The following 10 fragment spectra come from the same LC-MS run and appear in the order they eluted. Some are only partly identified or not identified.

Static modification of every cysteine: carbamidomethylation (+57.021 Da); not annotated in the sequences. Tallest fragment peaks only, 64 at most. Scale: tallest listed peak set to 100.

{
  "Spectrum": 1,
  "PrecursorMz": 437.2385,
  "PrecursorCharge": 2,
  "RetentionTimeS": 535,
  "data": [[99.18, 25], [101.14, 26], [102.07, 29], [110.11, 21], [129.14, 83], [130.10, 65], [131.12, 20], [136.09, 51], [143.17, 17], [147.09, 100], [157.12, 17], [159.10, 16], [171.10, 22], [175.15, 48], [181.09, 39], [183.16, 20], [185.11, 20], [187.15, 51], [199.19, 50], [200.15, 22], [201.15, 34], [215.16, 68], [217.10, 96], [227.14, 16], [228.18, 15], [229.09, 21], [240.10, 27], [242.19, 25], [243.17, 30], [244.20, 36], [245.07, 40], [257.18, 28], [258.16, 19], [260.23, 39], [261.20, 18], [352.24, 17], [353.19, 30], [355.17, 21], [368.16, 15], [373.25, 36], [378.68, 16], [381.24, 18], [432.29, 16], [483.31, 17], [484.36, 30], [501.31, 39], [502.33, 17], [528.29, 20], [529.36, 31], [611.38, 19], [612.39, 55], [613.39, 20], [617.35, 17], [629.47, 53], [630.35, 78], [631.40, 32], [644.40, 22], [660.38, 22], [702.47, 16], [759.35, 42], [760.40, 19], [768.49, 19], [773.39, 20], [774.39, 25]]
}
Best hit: DEQQLIK
Chance of being right: 0.99
Ions assigned:
  147.09 y1
  260.23 y2
  373.25 y3
  501.31 y4
  629.47 y5
  245.07 b2
  129.14 y1-H2O
  242.19 y2-H2O
  227.14 b2-H2O
  355.17 b3-H2O
  217.10 a2
  502.33 y4 M+1

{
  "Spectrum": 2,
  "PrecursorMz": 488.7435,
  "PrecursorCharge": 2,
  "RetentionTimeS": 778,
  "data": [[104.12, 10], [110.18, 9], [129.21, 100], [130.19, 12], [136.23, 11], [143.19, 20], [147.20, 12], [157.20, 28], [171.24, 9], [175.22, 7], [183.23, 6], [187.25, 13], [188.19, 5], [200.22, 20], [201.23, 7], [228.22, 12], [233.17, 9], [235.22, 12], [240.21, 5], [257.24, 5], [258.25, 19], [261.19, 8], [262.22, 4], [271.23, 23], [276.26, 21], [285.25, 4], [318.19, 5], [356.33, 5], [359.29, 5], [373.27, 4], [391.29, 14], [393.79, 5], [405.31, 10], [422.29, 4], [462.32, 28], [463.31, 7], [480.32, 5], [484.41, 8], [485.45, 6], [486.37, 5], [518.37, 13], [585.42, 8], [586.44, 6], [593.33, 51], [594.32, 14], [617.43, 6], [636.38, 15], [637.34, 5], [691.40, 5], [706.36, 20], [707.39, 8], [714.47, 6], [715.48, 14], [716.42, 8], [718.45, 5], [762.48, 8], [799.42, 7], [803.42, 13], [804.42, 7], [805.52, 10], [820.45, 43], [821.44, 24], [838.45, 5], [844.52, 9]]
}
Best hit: GVNLMADEK
Chance of being right: 0.99
Ions assigned:
  147.20 y1
  276.26 y2
  391.29 y3
  462.32 y4
  593.33 y5
  706.36 y6
  820.45 y7
  157.20 b2
  271.23 b3
  258.25 y2-H2O
  373.27 y3-H2O
  803.42 y7-NH3
  129.21 a2
  356.33 a4
  104.12 imm. M
  463.31 y4 M+1
  594.32 y5 M+1
  707.39 y6 M+1
  804.42 y7-NH3 M+1
  821.44 y7 M+1

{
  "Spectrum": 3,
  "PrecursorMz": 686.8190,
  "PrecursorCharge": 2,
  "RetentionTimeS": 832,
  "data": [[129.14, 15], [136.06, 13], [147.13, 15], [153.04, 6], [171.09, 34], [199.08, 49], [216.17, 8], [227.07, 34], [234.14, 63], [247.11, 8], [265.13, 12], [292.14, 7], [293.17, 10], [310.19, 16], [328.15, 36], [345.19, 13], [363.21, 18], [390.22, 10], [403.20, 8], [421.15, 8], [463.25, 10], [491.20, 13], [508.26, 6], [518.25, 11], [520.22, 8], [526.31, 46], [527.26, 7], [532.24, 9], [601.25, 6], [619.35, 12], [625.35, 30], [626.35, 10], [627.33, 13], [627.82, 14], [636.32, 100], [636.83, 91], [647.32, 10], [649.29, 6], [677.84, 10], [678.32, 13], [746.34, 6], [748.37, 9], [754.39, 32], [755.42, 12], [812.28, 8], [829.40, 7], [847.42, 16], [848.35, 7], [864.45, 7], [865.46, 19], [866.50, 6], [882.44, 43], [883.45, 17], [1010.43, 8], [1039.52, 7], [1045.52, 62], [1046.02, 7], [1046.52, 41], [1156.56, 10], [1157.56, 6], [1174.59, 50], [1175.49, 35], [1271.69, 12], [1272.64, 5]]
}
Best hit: TPEYQEVYESK
Chance of being right: 0.99
Ions assigned:
  147.13 y1
  234.14 y2
  363.21 y3
  526.31 y4
  625.35 y5
  754.39 y6
  882.44 y7
  1045.52 y8
  1174.59 y9
  1271.69 y10
  636.32 y10++
  199.08 b2
  328.15 b3
  491.20 b4
  619.35 b5
  748.37 b6
  847.42 b7
  1010.43 b8
  129.14 y1-H2O
  216.17 y2-H2O
  345.19 y3-H2O
  508.26 y4-H2O
  864.45 y7-H2O
  865.46 y7-NH3
  1156.56 y9-H2O
  627.33 y10-H2O++
  310.19 b3-H2O
  601.25 b5-H2O
  829.40 b7-H2O
  171.09 a2
  463.25 a4
  677.84 precursor-H2O++
  136.06 imm. Y
  527.26 y4 M+1
  626.35 y5 M+1
  755.42 y6 M+1
  848.35 b7 M+1
  866.50 y7-NH3 M+1
  883.45 y7 M+1
  1175.49 y9 M+1
  1272.64 y10 M+1

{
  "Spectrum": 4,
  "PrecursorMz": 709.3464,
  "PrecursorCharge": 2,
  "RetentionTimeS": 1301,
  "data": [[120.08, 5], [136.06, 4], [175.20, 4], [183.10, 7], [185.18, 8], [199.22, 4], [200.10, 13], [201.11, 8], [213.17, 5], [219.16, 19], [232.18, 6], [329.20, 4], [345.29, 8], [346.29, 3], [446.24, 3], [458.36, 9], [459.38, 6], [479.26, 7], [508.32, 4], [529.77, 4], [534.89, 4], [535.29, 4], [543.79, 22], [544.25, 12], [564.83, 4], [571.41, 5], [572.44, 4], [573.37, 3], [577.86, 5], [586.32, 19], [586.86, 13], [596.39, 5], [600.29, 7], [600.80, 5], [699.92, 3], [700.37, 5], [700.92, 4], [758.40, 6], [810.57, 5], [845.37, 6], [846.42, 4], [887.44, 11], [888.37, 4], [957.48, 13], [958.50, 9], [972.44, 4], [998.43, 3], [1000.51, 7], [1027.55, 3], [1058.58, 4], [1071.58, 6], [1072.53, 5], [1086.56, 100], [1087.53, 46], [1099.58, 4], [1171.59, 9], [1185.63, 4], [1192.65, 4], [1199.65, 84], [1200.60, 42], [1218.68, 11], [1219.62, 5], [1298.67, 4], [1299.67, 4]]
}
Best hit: AQEEDRLDEIVT
Chance of being right: 0.99
Ions assigned:
  120.08 y1
  219.16 y2
  1218.68 y10
  200.10 b2
  329.20 b3
  458.36 b4
  957.48 b8
  1086.56 b9
  543.79 b9++
  1199.65 b10
  1298.67 b11
  1071.58 y9-H2O
  183.10 b2-NH3
  1058.58 a9
  1171.59 a10
  700.37 precursor-H2O++
  958.50 b8 M+1
  1087.53 b9 M+1
  1200.60 b10 M+1
  1219.62 y10 M+1
  1299.67 b11 M+1

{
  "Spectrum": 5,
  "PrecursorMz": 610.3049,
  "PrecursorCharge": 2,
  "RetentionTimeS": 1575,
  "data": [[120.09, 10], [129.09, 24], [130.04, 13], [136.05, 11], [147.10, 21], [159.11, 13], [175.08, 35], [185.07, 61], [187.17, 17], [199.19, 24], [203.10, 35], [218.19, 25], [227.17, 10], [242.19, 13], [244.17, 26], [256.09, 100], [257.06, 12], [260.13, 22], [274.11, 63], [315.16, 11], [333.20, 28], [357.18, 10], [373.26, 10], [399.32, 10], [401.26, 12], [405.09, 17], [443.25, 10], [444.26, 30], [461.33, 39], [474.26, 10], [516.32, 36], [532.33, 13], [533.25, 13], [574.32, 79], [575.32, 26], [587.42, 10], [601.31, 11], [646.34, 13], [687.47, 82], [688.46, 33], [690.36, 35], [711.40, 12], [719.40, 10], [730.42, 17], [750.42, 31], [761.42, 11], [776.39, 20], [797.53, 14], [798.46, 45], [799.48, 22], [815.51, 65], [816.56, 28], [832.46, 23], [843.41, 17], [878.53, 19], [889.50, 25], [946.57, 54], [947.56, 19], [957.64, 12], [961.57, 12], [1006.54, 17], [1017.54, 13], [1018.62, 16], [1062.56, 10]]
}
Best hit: DSAMQLIQDAK
Chance of being right: 0.99
Ions assigned:
  147.10 y1
  218.19 y2
  333.20 y3
  461.33 y4
  574.32 y5
  687.47 y6
  815.51 y7
  946.57 y8
  1017.54 y9
  203.10 b2
  274.11 b3
  405.09 b4
  646.34 b6
  315.16 y3-H2O
  443.25 y4-H2O
  444.26 y4-NH3
  797.53 y7-H2O
  798.46 y7-NH3
  185.07 b2-H2O
  256.09 b3-H2O
  175.08 a2
  601.31 precursor-H2O++
  575.32 y5 M+1
  688.46 y6 M+1
  799.48 y7-NH3 M+1
  816.56 y7 M+1
  947.56 y8 M+1

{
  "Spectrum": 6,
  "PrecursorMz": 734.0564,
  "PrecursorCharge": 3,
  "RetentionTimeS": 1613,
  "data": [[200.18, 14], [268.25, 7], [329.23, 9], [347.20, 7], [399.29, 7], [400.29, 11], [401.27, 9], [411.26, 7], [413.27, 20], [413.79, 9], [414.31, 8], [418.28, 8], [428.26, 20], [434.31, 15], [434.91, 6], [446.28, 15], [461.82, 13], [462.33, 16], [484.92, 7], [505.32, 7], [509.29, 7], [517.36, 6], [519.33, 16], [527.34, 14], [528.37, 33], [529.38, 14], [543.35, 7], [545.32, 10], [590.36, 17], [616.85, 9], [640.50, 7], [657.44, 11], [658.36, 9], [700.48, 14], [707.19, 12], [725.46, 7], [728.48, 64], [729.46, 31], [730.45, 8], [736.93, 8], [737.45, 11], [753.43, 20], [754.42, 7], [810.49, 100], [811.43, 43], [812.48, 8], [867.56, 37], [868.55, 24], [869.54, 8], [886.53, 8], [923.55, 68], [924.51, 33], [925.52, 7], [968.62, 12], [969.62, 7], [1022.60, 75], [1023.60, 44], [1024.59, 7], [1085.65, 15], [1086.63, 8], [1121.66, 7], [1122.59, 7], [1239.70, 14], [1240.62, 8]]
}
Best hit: YPRPTLPPYM[+15.9949]TPIEPQVGK
Chance of being right: 0.90
Ions assigned:
  528.37 y5
  657.44 y6
  329.23 y6++
  867.56 y8
  434.31 y8++
  968.62 y9
  484.92 y9++
  736.93 y13++
  461.82 b8++
  1085.65 b9
  543.35 b9++
  616.85 b10++
  753.43 y7-NH3
  399.29 b3-H2O
  400.29 b3-NH3
  707.19 b12-H2O++
  700.48 a6
  413.27 y4-H2O or b7++
  529.38 y5 M+1
  754.42 y7-NH3 M+1
  868.55 y8 M+1
  969.62 y9 M+1
  1086.63 b9 M+1

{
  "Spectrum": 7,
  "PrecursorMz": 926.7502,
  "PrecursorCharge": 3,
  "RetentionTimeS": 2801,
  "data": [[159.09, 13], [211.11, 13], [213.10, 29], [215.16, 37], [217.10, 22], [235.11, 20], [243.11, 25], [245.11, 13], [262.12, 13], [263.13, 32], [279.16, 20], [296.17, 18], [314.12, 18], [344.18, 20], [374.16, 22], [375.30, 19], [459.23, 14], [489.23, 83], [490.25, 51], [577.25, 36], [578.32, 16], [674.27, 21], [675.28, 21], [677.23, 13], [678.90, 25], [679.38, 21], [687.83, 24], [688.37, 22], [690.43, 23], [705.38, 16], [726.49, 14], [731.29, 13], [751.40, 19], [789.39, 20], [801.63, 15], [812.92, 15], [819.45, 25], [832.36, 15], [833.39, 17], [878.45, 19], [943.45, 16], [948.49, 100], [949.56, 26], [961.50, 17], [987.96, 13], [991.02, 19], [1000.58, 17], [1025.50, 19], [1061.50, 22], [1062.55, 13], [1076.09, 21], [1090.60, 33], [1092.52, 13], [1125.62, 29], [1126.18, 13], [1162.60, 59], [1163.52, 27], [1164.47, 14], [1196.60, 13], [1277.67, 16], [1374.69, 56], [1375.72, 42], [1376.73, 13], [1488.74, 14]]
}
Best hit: ELPFEDPMDSENPDTIEELSDIDK
Chance of being right: 0.99
Ions assigned:
  262.12 y2
  490.25 y4
  577.25 y5
  690.43 y6
  819.45 y7
  948.49 y8
  1061.50 y9
  1162.60 y10
  1277.67 y11
  1374.69 y12
  687.83 y12++
  1488.74 y13
  243.11 b2
  731.29 b6
  751.40 b13++
  245.11 y2-NH3
  678.90 y12-H2O++
  1092.52 b19-H2O++
  215.16 a2
  459.23 a4
  578.32 y5 M+1
  949.56 y8 M+1
  1062.55 y9 M+1
  1163.52 y10 M+1
  1375.72 y12 M+1

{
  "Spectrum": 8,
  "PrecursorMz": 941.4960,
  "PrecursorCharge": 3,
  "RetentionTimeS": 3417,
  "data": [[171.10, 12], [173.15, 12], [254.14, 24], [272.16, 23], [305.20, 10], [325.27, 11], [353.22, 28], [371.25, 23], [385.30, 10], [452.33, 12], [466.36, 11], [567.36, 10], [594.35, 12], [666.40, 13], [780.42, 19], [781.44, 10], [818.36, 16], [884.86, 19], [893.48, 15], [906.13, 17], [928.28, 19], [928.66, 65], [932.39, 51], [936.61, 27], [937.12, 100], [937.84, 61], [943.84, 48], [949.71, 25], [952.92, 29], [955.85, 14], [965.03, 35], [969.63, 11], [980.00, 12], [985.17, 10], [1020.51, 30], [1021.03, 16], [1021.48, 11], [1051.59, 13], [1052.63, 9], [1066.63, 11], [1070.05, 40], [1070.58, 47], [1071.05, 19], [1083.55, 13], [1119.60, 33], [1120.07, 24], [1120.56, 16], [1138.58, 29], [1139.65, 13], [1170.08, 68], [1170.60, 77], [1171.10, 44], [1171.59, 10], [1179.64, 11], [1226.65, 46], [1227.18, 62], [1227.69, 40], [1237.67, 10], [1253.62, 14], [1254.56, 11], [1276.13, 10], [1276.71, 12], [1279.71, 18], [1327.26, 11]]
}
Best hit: VATVITVVDDSEVEKVSSAIADAAFTGK
Chance of being right: 0.99
Ions assigned:
  305.20 y3
  452.33 y4
  594.35 y6
  780.42 y8
  893.48 y9
  1051.59 y11
  1138.58 y12
  1237.67 y13
  1020.51 y20++
  1070.05 y21++
  1119.60 y22++
  1170.08 y23++
  1226.65 y24++
  818.36 y24+++
  1276.13 y25++
  171.10 b2
  272.16 b3
  371.25 b4
  254.14 b3-H2O
  353.22 b4-H2O
  466.36 b5-H2O
  567.36 b6-H2O
  666.40 b7-H2O
  781.44 y8 M+1
  1052.63 y11 M+1
  1139.65 y12 M+1

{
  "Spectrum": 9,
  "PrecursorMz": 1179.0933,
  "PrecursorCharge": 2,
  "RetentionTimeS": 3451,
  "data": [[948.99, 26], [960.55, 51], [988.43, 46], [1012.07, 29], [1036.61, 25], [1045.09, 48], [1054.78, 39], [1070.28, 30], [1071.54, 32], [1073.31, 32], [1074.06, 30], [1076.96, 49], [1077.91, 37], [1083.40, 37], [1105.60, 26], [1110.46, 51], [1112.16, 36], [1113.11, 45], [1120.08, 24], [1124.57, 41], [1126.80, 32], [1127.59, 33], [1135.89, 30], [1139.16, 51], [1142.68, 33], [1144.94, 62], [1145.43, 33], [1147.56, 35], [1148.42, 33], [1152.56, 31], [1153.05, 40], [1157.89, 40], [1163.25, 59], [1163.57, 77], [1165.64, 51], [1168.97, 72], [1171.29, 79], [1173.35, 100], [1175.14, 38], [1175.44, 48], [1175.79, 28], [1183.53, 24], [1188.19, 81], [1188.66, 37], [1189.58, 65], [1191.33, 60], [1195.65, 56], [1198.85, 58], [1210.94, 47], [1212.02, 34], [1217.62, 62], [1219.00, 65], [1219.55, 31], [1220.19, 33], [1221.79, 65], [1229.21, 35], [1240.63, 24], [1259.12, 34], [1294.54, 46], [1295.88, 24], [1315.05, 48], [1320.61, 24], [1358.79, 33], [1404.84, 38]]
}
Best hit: TISAISSTLAMMGYEVDAQAGLK
Chance of being right: 0.60
Ions assigned: none

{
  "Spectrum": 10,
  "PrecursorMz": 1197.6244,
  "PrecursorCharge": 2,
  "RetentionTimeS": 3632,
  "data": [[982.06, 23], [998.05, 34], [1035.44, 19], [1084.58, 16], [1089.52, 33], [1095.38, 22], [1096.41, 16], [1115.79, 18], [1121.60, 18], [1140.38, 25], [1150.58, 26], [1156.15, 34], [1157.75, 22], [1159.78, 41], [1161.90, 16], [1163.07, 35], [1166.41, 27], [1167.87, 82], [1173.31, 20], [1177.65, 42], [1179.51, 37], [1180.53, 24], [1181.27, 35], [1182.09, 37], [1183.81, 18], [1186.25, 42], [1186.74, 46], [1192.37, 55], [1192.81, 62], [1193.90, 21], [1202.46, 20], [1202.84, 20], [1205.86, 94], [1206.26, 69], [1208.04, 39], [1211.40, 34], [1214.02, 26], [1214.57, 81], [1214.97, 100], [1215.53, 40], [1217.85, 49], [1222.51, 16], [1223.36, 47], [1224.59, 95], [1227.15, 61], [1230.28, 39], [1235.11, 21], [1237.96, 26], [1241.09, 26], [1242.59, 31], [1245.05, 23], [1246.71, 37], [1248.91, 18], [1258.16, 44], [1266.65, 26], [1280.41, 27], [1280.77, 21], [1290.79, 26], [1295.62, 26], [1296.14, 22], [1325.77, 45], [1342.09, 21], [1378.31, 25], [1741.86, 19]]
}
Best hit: VLGVTALGDTLESAIANAYTASEK
Chance of being right: 0.60
Ions assigned:
  1121.60 y11-NH3

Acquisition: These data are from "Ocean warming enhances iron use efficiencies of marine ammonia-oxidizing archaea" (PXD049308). Sample origin: Nitrosopumilus maritimus SCM1. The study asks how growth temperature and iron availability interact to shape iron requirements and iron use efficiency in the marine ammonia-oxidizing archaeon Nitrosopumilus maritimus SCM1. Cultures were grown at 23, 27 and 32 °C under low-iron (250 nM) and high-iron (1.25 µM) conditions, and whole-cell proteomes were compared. Sample conditions: strain: SCM1; material: whole cells; medium: trace metal clean medium with 1 mM ammonia. Proteolysis was carried out with trypsin. Instrument = Orbitrap Fusion. MS2 resolution: low (0.5 m/z tolerance).